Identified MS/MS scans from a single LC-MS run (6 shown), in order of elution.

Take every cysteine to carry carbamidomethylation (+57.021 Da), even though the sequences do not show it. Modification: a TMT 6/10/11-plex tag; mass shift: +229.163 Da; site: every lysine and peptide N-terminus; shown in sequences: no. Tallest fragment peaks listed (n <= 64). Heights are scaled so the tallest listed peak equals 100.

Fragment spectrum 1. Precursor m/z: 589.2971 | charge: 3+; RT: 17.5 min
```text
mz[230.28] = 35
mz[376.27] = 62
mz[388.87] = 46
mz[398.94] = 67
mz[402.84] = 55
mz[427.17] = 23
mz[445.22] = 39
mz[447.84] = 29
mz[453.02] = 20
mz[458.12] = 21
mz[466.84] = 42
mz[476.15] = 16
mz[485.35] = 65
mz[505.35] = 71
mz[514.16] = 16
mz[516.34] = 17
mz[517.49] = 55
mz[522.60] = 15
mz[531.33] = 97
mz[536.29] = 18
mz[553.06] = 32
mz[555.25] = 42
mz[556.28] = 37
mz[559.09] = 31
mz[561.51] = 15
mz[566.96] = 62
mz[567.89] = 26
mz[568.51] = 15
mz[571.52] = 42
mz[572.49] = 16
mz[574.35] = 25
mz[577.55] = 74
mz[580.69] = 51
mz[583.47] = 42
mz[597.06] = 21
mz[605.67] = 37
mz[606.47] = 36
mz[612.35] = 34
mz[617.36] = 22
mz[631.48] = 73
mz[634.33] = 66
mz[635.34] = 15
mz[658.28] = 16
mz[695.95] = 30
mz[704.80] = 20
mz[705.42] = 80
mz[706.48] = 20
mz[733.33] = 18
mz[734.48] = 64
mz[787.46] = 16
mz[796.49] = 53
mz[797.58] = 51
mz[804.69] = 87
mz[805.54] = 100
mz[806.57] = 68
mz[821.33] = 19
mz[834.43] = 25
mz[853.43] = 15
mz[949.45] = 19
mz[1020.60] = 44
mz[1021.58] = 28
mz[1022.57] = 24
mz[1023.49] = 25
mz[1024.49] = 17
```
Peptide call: RECEQEAEEK
Est. probability: 99%
Competing matches: none
Mods: only the fixed ones | Monoisotopic mass: 1764.8718 Da | Error: -1.3 ppm | Bonds covered: 6 of 9 | Protein: Golgin subfamily A member 4 (Golga4, Q91VW5) | Measured neutral mass: 1764.869 Da
Assignments:
```text
mz[230.28] = 35 [?]
mz[376.27] = 62 [y1]
mz[388.87] = 46 [?]
mz[398.94] = 67 [?]
mz[402.84] = 55 [b4 2+]
mz[427.17] = 23 [?]
mz[445.22] = 39 [?]
mz[447.84] = 29 [?]
mz[453.02] = 20 [?]
mz[458.12] = 21 [?]
mz[466.84] = 42 [b5 2+]
mz[476.15] = 16 [?]
mz[485.35] = 65 [?]
mz[505.35] = 71 [y2]
mz[514.16] = 16 [?]
mz[516.34] = 17 [?]
mz[517.49] = 55 [?]
mz[522.60] = 15 [?]
mz[531.33] = 97 [b6 2+]
mz[536.29] = 18 [?]
mz[553.06] = 32 [?]
mz[555.25] = 42 [?]
mz[556.28] = 37 [?]
mz[559.09] = 31 [?]
mz[561.51] = 15 [?]
mz[566.96] = 62 [b7 2+]
mz[567.89] = 26 [?]
mz[568.51] = 15 [?]
mz[571.52] = 42 [?]
mz[572.49] = 16 [?]
mz[574.35] = 25 [?]
mz[577.55] = 74 [?]
mz[580.69] = 51 [?]
mz[583.47] = 42 [parent-H2O 3+]
mz[597.06] = 21 [?]
mz[605.67] = 37 [?]
mz[606.47] = 36 [?]
mz[612.35] = 34 [?]
mz[617.36] = 22 [y3-NH3 or y8-H2O 2+]
mz[631.48] = 73 [b8 2+]
mz[634.33] = 66 [y3]
mz[635.34] = 15 [y3 isotope]
mz[658.28] = 16 [b3-NH3]
mz[695.95] = 30 [b9 2+]
mz[704.80] = 20 [?]
mz[705.42] = 80 [y4]
mz[706.48] = 20 [y4 isotope]
mz[733.33] = 18 [?]
mz[734.48] = 64 [?]
mz[787.46] = 16 [b4-NH3]
mz[796.49] = 53 [?]
mz[797.58] = 51 [?]
mz[804.69] = 87 [?]
mz[805.54] = 100 [?]
mz[806.57] = 68 [?]
mz[821.33] = 19 [?]
mz[834.43] = 25 [y5]
mz[853.43] = 15 [?]
mz[949.45] = 19 [?]
mz[1020.60] = 44 [?]
mz[1021.58] = 28 [?]
mz[1022.57] = 24 [?]
mz[1023.49] = 25 [?]
mz[1024.49] = 17 [?]
```

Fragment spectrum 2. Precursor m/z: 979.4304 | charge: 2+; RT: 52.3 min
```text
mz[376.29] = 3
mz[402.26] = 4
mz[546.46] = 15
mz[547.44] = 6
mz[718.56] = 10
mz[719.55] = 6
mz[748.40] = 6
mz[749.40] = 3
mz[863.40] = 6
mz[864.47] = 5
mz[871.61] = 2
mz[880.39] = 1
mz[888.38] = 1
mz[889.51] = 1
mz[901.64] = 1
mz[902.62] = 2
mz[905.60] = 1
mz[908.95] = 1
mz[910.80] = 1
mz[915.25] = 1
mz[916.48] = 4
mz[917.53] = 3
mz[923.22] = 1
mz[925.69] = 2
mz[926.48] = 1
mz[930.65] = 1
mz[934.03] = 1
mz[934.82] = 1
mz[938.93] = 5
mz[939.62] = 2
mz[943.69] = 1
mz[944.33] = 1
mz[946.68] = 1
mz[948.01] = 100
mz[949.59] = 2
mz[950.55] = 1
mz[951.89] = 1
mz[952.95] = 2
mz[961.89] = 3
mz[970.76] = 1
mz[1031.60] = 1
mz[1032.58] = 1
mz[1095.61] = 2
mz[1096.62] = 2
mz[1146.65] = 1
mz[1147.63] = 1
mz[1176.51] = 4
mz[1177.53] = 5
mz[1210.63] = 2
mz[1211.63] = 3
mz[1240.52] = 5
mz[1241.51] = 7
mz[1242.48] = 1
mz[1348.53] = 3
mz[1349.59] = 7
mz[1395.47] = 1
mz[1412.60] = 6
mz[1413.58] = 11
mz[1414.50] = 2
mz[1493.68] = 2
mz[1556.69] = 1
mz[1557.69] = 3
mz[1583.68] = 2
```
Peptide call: GDACDDDM[+15.9949]DGDGIK
Est. probability: 90%
Competing matches: none
Mods: oxidation on M8 | Monoisotopic mass: 1956.8447 Da | Error: +0.8 ppm | Bonds covered: 6 of 13 | Protein: Thrombospondin-4 (Thbs4, Q9Z1T2) | Measured neutral mass: 1956.846 Da
Assignments:
```text
mz[376.29] = 3 [y1]
mz[402.26] = 4 [b2]
mz[546.46] = 15 [y3]
mz[547.44] = 6 [y3 isotope]
mz[718.56] = 10 [y5]
mz[719.55] = 6 [?]
mz[748.40] = 6 [b5]
mz[749.40] = 3 [b5 isotope]
mz[863.40] = 6 [b6]
mz[864.47] = 5 [?]
mz[871.61] = 2 [?]
mz[880.39] = 1 [?]
mz[888.38] = 1 [?]
mz[889.51] = 1 [?]
mz[901.64] = 1 [?]
mz[902.62] = 2 [?]
mz[905.60] = 1 [?]
mz[908.95] = 1 [?]
mz[910.80] = 1 [?]
mz[915.25] = 1 [?]
mz[916.48] = 4 [?]
mz[917.53] = 3 [?]
mz[923.22] = 1 [?]
mz[925.69] = 2 [?]
mz[926.48] = 1 [?]
mz[930.65] = 1 [?]
mz[934.03] = 1 [?]
mz[934.82] = 1 [?]
mz[938.93] = 5 [?]
mz[939.62] = 2 [?]
mz[943.69] = 1 [?]
mz[944.33] = 1 [?]
mz[946.68] = 1 [?]
mz[948.01] = 100 [?]
mz[949.59] = 2 [?]
mz[950.55] = 1 [?]
mz[951.89] = 1 [?]
mz[952.95] = 2 [?]
mz[961.89] = 3 [?]
mz[970.76] = 1 [?]
mz[1031.60] = 1 [?]
mz[1032.58] = 1 [?]
mz[1095.61] = 2 [?]
mz[1096.62] = 2 [?]
mz[1146.65] = 1 [?]
mz[1147.63] = 1 [?]
mz[1176.51] = 4 [?]
mz[1177.53] = 5 [?]
mz[1210.63] = 2 [?]
mz[1211.63] = 3 [?]
mz[1240.52] = 5 [b9]
mz[1241.51] = 7 [?]
mz[1242.48] = 1 [?]
mz[1348.53] = 3 [?]
mz[1349.59] = 7 [?]
mz[1395.47] = 1 [?]
mz[1412.60] = 6 [b11]
mz[1413.58] = 11 [?]
mz[1414.50] = 2 [?]
mz[1493.68] = 2 [?]
mz[1556.69] = 1 [?]
mz[1557.69] = 3 [?]
mz[1583.68] = 2 [?]
```

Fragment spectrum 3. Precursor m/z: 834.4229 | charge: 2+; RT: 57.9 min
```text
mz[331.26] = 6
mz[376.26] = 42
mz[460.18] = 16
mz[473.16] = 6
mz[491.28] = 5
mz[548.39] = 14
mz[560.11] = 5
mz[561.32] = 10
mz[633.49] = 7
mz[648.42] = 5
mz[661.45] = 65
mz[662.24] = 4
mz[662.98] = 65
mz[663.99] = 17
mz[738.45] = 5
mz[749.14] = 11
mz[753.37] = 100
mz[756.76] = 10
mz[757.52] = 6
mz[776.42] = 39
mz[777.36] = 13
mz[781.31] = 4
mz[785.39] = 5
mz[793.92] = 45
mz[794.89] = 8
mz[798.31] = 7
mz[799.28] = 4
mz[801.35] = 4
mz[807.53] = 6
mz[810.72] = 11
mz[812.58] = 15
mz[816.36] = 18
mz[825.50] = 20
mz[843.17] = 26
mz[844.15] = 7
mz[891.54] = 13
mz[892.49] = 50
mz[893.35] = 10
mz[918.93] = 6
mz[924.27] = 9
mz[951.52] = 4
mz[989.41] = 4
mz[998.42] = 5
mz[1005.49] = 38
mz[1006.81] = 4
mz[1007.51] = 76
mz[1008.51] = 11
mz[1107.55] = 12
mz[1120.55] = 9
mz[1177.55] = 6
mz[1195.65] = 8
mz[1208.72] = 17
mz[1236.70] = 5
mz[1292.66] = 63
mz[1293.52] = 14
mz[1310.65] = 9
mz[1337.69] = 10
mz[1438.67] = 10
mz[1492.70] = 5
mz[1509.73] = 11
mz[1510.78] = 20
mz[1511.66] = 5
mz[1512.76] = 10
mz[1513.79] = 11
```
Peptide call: TETSEDDLGDK
Est. probability: 99%
Competing matches: none
Mods: only the fixed ones | Monoisotopic mass: 1666.8303 Da | Error: +0.6 ppm | Bonds covered: 10 of 10 | Protein: Receptor expression-enhancing protein 2 (Reep2, Q8VCD6) | Measured neutral mass: 1666.831 Da
Assignments:
```text
mz[331.26] = 6 [b1]
mz[376.26] = 42 [y1]
mz[460.18] = 16 [b2]
mz[473.16] = 6 [?]
mz[491.28] = 5 [y2]
mz[548.39] = 14 [y3]
mz[560.11] = 5 [?]
mz[561.32] = 10 [b3]
mz[633.49] = 7 [?]
mz[648.42] = 5 [b4]
mz[661.45] = 65 [y4]
mz[662.24] = 4 [?]
mz[662.98] = 65 [?]
mz[663.99] = 17 [?]
mz[738.45] = 5 [?]
mz[749.14] = 11 [?]
mz[753.37] = 100 [?]
mz[756.76] = 10 [?]
mz[757.52] = 6 [?]
mz[776.42] = 39 [y5]
mz[777.36] = 13 [?]
mz[781.31] = 4 [?]
mz[785.39] = 5 [?]
mz[793.92] = 45 [?]
mz[794.89] = 8 [?]
mz[798.31] = 7 [?]
mz[799.28] = 4 [?]
mz[801.35] = 4 [?]
mz[807.53] = 6 [?]
mz[810.72] = 11 [?]
mz[812.58] = 15 [?]
mz[816.36] = 18 [?]
mz[825.50] = 20 [parent-H2O 2+]
mz[843.17] = 26 [?]
mz[844.15] = 7 [?]
mz[891.54] = 13 [y6]
mz[892.49] = 50 [b6]
mz[893.35] = 10 [b6 isotope]
mz[918.93] = 6 [?]
mz[924.27] = 9 [?]
mz[951.52] = 4 [?]
mz[989.41] = 4 [b7-H2O]
mz[998.42] = 5 [?]
mz[1005.49] = 38 [?]
mz[1006.81] = 4 [?]
mz[1007.51] = 76 [b7]
mz[1008.51] = 11 [b7 isotope]
mz[1107.55] = 12 [y8]
mz[1120.55] = 9 [b8]
mz[1177.55] = 6 [b9]
mz[1195.65] = 8 [?]
mz[1208.72] = 17 [y9]
mz[1236.70] = 5 [?]
mz[1292.66] = 63 [b10]
mz[1293.52] = 14 [b10 isotope]
mz[1310.65] = 9 [?]
mz[1337.69] = 10 [y10]
mz[1438.67] = 10 [?]
mz[1492.70] = 5 [?]
mz[1509.73] = 11 [?]
mz[1510.78] = 20 [?]
mz[1511.66] = 5 [?]
mz[1512.76] = 10 [?]
mz[1513.79] = 11 [?]
```

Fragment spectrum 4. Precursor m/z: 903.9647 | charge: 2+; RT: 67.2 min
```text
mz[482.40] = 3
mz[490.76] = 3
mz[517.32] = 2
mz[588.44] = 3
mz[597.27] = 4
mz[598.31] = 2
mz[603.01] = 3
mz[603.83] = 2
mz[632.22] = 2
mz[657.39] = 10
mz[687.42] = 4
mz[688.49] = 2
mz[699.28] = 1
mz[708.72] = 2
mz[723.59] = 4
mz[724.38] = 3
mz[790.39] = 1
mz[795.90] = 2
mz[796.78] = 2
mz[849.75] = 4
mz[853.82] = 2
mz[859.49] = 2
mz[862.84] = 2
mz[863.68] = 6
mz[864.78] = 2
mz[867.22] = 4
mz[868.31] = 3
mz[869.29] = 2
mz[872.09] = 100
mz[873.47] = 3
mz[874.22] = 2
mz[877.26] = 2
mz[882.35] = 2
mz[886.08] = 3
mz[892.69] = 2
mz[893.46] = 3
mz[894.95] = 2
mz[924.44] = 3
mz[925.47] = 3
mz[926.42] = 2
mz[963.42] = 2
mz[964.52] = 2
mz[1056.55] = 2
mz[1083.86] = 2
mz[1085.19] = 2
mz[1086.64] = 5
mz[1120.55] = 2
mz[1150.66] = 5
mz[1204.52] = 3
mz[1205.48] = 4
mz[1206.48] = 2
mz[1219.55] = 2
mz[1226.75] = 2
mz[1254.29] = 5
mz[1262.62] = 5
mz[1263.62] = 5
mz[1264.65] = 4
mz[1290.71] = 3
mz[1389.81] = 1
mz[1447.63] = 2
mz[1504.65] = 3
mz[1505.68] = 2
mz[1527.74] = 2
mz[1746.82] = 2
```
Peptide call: STVAVNM[+15.9949]SDLGSQPR
Est. probability: 90%
Competing matches: none
Mods: oxidation on M7 | Monoisotopic mass: 1805.9145 Da | Error: +0.2 ppm | Bonds covered: 6 of 14 | Protein: Inositol 1,4,5-trisphosphate-gated calcium channel ITPR3 (Itpr3, P70227) | Measured neutral mass: 1805.915 Da
Assignments:
```text
mz[482.40] = 3 [?]
mz[490.76] = 3 [?]
mz[517.32] = 2 [b3]
mz[588.44] = 3 [b4]
mz[597.27] = 4 [?]
mz[598.31] = 2 [?]
mz[603.01] = 3 [?]
mz[603.83] = 2 [?]
mz[632.22] = 2 [?]
mz[657.39] = 10 [y6]
mz[687.42] = 4 [b5]
mz[688.49] = 2 [b5 isotope]
mz[699.28] = 1 [?]
mz[708.72] = 2 [?]
mz[723.59] = 4 [?]
mz[724.38] = 3 [?]
mz[790.39] = 1 [?]
mz[795.90] = 2 [?]
mz[796.78] = 2 [?]
mz[849.75] = 4 [?]
mz[853.82] = 2 [?]
mz[859.49] = 2 [y8]
mz[862.84] = 2 [?]
mz[863.68] = 6 [?]
mz[864.78] = 2 [?]
mz[867.22] = 4 [?]
mz[868.31] = 3 [?]
mz[869.29] = 2 [?]
mz[872.09] = 100 [?]
mz[873.47] = 3 [?]
mz[874.22] = 2 [?]
mz[877.26] = 2 [?]
mz[882.35] = 2 [?]
mz[886.08] = 3 [?]
mz[892.69] = 2 [?]
mz[893.46] = 3 [?]
mz[894.95] = 2 [parent-H2O 2+]
mz[924.44] = 3 [?]
mz[925.47] = 3 [?]
mz[926.42] = 2 [?]
mz[963.42] = 2 [?]
mz[964.52] = 2 [?]
mz[1056.55] = 2 [?]
mz[1083.86] = 2 [?]
mz[1085.19] = 2 [?]
mz[1086.64] = 5 [?]
mz[1120.55] = 2 [y10]
mz[1150.66] = 5 [b9]
mz[1204.52] = 3 [?]
mz[1205.48] = 4 [?]
mz[1206.48] = 2 [?]
mz[1219.55] = 2 [?]
mz[1226.75] = 2 [?]
mz[1254.29] = 5 [?]
mz[1262.62] = 5 [?]
mz[1263.62] = 5 [b10]
mz[1264.65] = 4 [b10 isotope]
mz[1290.71] = 3 [y12]
mz[1389.81] = 1 [?]
mz[1447.63] = 2 [?]
mz[1504.65] = 3 [?]
mz[1505.68] = 2 [?]
mz[1527.74] = 2 [?]
mz[1746.82] = 2 [?]
```

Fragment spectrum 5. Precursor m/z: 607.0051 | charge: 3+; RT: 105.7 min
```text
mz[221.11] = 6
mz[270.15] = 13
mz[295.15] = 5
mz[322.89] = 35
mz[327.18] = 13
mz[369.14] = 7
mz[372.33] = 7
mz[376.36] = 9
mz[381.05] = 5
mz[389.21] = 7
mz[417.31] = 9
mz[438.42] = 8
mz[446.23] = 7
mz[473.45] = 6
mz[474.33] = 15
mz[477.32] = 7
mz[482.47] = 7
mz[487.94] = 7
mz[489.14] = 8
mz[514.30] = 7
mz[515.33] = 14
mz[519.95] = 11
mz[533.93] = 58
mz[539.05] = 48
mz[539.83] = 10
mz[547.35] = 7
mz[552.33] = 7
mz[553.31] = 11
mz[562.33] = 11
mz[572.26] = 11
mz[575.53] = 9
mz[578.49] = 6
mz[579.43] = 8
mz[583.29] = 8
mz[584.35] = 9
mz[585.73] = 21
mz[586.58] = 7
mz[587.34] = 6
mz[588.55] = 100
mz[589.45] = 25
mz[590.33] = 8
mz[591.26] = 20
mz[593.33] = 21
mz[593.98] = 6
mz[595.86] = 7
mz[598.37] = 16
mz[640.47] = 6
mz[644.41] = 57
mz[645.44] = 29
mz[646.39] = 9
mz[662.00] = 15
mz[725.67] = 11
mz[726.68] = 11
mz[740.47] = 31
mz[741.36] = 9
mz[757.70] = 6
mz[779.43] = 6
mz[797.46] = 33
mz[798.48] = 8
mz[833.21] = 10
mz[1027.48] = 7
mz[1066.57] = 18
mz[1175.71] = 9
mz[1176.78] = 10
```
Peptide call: QTEM[+15.9949]VELVPNGK
Est. probability: 90%
Competing matches: none
Mods: oxidation on M4 | Monoisotopic mass: 1817.9963 Da | Error: -1.5 ppm | Bonds covered: 5 of 11 | Protein: Sodium-coupled neutral amino acid transporter 3 (Slc38a3, Q9DCP2) | Measured neutral mass: 1817.993 Da
Assignments:
```text
mz[221.11] = 6 [?]
mz[270.15] = 13 [?]
mz[295.15] = 5 [?]
mz[322.89] = 35 [y4 2+]
mz[327.18] = 13 [?]
mz[369.14] = 7 [?]
mz[372.33] = 7 [y5 2+]
mz[376.36] = 9 [y1]
mz[381.05] = 5 [?]
mz[389.21] = 7 [?]
mz[417.31] = 9 [?]
mz[438.42] = 8 [?]
mz[446.23] = 7 [?]
mz[473.45] = 6 [b6-H2O 2+]
mz[474.33] = 15 [?]
mz[477.32] = 7 [?]
mz[482.47] = 7 [b6 2+]
mz[487.94] = 7 [?]
mz[489.14] = 8 [?]
mz[514.30] = 7 [?]
mz[515.33] = 14 [?]
mz[519.95] = 11 [?]
mz[533.93] = 58 [y8-H2O 2+]
mz[539.05] = 48 [b7 2+]
mz[539.83] = 10 [?]
mz[547.35] = 7 [y3]
mz[552.33] = 7 [?]
mz[553.31] = 11 [?]
mz[562.33] = 11 [?]
mz[572.26] = 11 [?]
mz[575.53] = 9 [?]
mz[578.49] = 6 [?]
mz[579.43] = 8 [b8-H2O 2+]
mz[583.29] = 8 [?]
mz[584.35] = 9 [?]
mz[585.73] = 21 [?]
mz[586.58] = 7 [?]
mz[587.34] = 6 [?]
mz[588.55] = 100 [b8 2+]
mz[589.45] = 25 [?]
mz[590.33] = 8 [?]
mz[591.26] = 20 [?]
mz[593.33] = 21 [?]
mz[593.98] = 6 [?]
mz[595.86] = 7 [?]
mz[598.37] = 16 [?]
mz[640.47] = 6 [?]
mz[644.41] = 57 [y4]
mz[645.44] = 29 [y4 isotope]
mz[646.39] = 9 [?]
mz[662.00] = 15 [?]
mz[725.67] = 11 [?]
mz[726.68] = 11 [?]
mz[740.47] = 31 [?]
mz[741.36] = 9 [?]
mz[757.70] = 6 [?]
mz[779.43] = 6 [?]
mz[797.46] = 33 [?]
mz[798.48] = 8 [?]
mz[833.21] = 10 [?]
mz[1027.48] = 7 [?]
mz[1066.57] = 18 [?]
mz[1175.71] = 9 [b8]
mz[1176.78] = 10 [?]
```

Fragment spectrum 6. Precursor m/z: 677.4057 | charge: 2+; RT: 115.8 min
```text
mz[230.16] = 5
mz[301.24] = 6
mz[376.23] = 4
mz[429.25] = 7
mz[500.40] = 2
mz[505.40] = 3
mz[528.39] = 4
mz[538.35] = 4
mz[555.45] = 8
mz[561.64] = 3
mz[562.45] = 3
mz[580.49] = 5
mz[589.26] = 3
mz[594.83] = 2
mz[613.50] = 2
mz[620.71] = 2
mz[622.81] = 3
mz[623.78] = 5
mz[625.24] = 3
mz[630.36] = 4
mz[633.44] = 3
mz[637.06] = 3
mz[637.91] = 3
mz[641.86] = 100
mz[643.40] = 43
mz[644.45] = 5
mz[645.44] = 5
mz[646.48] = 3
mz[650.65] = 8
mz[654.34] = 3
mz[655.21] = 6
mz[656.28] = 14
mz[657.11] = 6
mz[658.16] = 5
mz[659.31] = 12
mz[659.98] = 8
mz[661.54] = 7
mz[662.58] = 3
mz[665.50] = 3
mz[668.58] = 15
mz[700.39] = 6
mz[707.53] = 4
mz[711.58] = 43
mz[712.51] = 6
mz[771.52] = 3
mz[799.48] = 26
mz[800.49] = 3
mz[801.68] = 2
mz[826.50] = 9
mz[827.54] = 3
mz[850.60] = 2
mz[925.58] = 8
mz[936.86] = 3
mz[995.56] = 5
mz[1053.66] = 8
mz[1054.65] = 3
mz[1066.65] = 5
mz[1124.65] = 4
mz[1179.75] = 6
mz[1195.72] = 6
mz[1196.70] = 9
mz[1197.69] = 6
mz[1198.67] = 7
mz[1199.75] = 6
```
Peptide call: AQVDGVPVALR
Est. probability: 99%
Competing matches: none
Mods: only the fixed ones | Monoisotopic mass: 1352.7979 Da | Error: -0.8 ppm | Bonds covered: 9 of 10 | Protein: AP-5 complex subunit beta-1 (Ap5b1, Q3TAP4) | Measured neutral mass: 1352.797 Da
Assignments:
```text
mz[230.16] = 5 [?]
mz[301.24] = 6 [b1]
mz[376.23] = 4 [?]
mz[429.25] = 7 [b2]
mz[500.40] = 2 [a3]
mz[505.40] = 3 [?]
mz[528.39] = 4 [b3]
mz[538.35] = 4 [y5-NH3]
mz[555.45] = 8 [y5]
mz[561.64] = 3 [?]
mz[562.45] = 3 [?]
mz[580.49] = 5 [?]
mz[589.26] = 3 [?]
mz[594.83] = 2 [?]
mz[613.50] = 2 [?]
mz[620.71] = 2 [?]
mz[622.81] = 3 [?]
mz[623.78] = 5 [?]
mz[625.24] = 3 [?]
mz[630.36] = 4 [?]
mz[633.44] = 3 [?]
mz[637.06] = 3 [?]
mz[637.91] = 3 [?]
mz[641.86] = 100 [?]
mz[643.40] = 43 [b4]
mz[644.45] = 5 [b4 isotope]
mz[645.44] = 5 [?]
mz[646.48] = 3 [?]
mz[650.65] = 8 [?]
mz[654.34] = 3 [?]
mz[655.21] = 6 [?]
mz[656.28] = 14 [?]
mz[657.11] = 6 [?]
mz[658.16] = 5 [?]
mz[659.31] = 12 [?]
mz[659.98] = 8 [?]
mz[661.54] = 7 [?]
mz[662.58] = 3 [?]
mz[665.50] = 3 [?]
mz[668.58] = 15 [parent-H2O 2+]
mz[700.39] = 6 [b5]
mz[707.53] = 4 [?]
mz[711.58] = 43 [y7]
mz[712.51] = 6 [y7 isotope]
mz[771.52] = 3 [a6]
mz[799.48] = 26 [b6]
mz[800.49] = 3 [b6 isotope]
mz[801.68] = 2 [?]
mz[826.50] = 9 [y8]
mz[827.54] = 3 [y8 isotope]
mz[850.60] = 2 [?]
mz[925.58] = 8 [y9]
mz[936.86] = 3 [?]
mz[995.56] = 5 [b8]
mz[1053.66] = 8 [y10]
mz[1054.65] = 3 [y10 isotope]
mz[1066.65] = 5 [b9]
mz[1124.65] = 4 [?]
mz[1179.75] = 6 [b10]
mz[1195.72] = 6 [?]
mz[1196.70] = 9 [?]
mz[1197.69] = 6 [?]
mz[1198.67] = 7 [?]
mz[1199.75] = 6 [?]
```

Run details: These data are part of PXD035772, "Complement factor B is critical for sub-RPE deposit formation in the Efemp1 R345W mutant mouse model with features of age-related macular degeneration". Species sampled: Mus musculus. Whole eyes minus lens; reduction, alkylation, ethanol-chloroform precipitation, trypsin digestion, TMT11 labelling, pooled, high-pH reversed-phase fractionation into 12 fractions, SPS-MS3 on Orbitrap Fusion Lumos. The peptides result from digestion with trypsin. Instrument: Orbitrap Fusion Lumos (fragmentation by CID). Low-resolution MS/MS; allow 0.5 m/z on fragment masses.